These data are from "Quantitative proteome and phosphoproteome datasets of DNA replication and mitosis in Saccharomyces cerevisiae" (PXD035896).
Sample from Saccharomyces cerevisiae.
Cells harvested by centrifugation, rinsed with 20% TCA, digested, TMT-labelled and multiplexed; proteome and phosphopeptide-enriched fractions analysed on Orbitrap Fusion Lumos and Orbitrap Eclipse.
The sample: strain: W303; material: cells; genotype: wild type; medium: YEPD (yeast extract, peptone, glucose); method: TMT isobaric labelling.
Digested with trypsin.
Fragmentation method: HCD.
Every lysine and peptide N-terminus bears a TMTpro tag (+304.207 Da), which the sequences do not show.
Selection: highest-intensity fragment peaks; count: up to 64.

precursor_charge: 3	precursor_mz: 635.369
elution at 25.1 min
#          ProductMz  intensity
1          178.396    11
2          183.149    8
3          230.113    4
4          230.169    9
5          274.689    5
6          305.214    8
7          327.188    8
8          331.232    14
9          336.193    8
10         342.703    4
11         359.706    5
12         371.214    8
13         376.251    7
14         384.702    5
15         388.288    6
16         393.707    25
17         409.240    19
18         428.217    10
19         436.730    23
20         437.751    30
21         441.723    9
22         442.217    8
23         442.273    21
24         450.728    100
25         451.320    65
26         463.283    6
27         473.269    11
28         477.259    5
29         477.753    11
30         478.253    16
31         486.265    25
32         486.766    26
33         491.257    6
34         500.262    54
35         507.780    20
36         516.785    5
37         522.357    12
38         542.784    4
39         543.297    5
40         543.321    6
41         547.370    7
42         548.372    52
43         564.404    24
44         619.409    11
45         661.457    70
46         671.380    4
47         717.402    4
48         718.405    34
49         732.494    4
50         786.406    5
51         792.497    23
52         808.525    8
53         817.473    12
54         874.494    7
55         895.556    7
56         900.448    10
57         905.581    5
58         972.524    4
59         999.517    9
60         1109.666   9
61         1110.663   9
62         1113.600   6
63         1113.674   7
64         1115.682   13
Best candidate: HTQDNVIMPLK (0.99)
Modifications: only the fixed ones
Elemental formula: C72[13C]14H144N18[15N]4O23S
Explained intensity: 50%
Protein: Riboflavin synthase (RIB5, P38145)
Taxon: Saccharomyces cerevisiae
Observed mass: 1903.085 Da
What each peak is:
230.113	int(TQ)
305.214	intact tag
327.188	b3-H2O^2
331.232	y3^2
336.193	b3^2
384.702	b4-H2O^2
393.707	b4^2
441.723	b5-H2O^2
442.217	b5-NH3^2
442.273	b1
450.728	b5^2
451.320	y1
491.257	b6-H2O^2
500.262	b6^2
543.321	b2
564.404	y2
661.457	y3
671.380	b3
786.406	b4
792.497	y4
900.448	b5
905.581	y5
999.517	b6